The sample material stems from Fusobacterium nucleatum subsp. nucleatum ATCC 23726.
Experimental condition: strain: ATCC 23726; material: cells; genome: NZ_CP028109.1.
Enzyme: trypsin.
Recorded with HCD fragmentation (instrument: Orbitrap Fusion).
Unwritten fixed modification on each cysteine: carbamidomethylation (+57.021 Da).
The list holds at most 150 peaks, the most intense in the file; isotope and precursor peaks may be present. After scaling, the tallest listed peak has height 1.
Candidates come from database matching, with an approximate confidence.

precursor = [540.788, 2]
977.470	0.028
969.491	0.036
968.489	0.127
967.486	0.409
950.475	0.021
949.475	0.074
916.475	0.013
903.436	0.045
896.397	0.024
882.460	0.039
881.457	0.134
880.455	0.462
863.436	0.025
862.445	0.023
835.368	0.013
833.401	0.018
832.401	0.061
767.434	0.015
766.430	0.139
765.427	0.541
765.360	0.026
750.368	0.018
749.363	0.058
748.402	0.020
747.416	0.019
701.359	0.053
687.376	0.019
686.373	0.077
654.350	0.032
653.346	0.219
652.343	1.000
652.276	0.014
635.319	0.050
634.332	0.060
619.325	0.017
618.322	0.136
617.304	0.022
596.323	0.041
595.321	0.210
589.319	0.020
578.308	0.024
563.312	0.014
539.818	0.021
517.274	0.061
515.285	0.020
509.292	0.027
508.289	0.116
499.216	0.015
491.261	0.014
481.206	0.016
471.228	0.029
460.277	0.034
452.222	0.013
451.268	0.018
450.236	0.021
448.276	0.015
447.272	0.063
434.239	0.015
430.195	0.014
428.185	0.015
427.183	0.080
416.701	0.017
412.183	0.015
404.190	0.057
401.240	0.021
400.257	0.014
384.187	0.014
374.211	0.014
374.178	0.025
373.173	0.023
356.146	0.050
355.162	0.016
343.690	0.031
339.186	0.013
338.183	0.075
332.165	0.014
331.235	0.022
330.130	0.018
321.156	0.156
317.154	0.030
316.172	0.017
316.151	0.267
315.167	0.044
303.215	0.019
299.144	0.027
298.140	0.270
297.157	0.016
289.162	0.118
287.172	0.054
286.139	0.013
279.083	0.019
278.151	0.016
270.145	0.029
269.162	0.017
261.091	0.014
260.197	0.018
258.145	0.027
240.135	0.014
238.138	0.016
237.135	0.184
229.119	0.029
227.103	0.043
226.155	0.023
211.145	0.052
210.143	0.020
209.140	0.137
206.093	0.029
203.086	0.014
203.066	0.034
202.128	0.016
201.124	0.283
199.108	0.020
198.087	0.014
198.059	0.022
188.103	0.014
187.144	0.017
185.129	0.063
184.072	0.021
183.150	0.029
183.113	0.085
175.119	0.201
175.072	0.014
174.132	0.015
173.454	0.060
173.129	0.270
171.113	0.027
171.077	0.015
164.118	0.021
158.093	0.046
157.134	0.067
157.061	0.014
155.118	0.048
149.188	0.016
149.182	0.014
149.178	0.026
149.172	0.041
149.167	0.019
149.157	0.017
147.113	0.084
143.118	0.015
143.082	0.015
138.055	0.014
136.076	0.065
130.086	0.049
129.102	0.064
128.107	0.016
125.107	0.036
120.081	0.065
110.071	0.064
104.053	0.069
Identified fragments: 175.119 is y1 | 338.183 is y2 | 451.268 is y3 | 508.289 is y4 | 595.321 is y5 | 652.343 is y6 | 765.427 is y7 | 880.455 is y8 | 967.486 is y9 | 201.124 is b2 | 316.151 is b3 | 158.093 is y1-NH3 | 321.156 is y2-NH3 | 434.239 is y3-NH3 | 491.261 is y4-NH3 | 289.162 is y5-H2O^2 | 634.332 is y6-H2O | 635.319 is y6-NH3 | 747.416 is y7-H2O | 748.402 is y7-NH3 | 374.211 is y7-H2O^2 | 862.445 is y8-H2O | 863.436 is y8-NH3 | 949.475 is y9-H2O | 183.113 is b2-H2O | 298.140 is b3-H2O | 173.129 is a2 | 143.118 is int. LG-CO | 171.113 is int. LG | 175.072 is int. SD-CO | 203.066 is int. SD | 229.119 is int. DL | 240.135 is int. LGS-H2O | 258.145 is int. LGS | 286.139 is int. DLG | 315.167 is int. LGSG | 373.173 is int. SDLG | 136.076 is Y immonium | 174.132 is a2 M+1 | 202.128 is b2 M+1 | 299.144 is b3-H2O M+1 | 316.172 is int. LGSG M+1 | 317.154 is b3 M+1 | 339.186 is y2 M+1 | 509.292 is y4 M+1 | 596.323 is y5 M+1 | 653.346 is y6 M+1 | 654.350 is y6 M+2 | 766.430 is y7 M+1 | 767.434 is y7 M+2 | 881.457 is y8 M+1 | 882.460 is y8 M+2 | 950.475 is y9-H2O M+1 | 968.489 is y9 M+1 | 969.491 is y9 M+2
Rank 1: LSDLGSGIYR
Confidence in the match: 99%
Other contenders: n/a
Molecular formula: C47H77N13O16
Calculated monoisotopic mass: 1079.5611 Da
Bonds covered: 9 of 9
Measured neutral mass: 1079.561 Da
Likely also present: HVPLMENNPEEAIK (3+, m/z 540.94): 147.113 is y1 | 237.135 is b2 | 260.197 is y2 | 331.235 is y3 | 447.272 is b4 | 460.277 is y4 | 589.319 is y5 | 686.373 is y6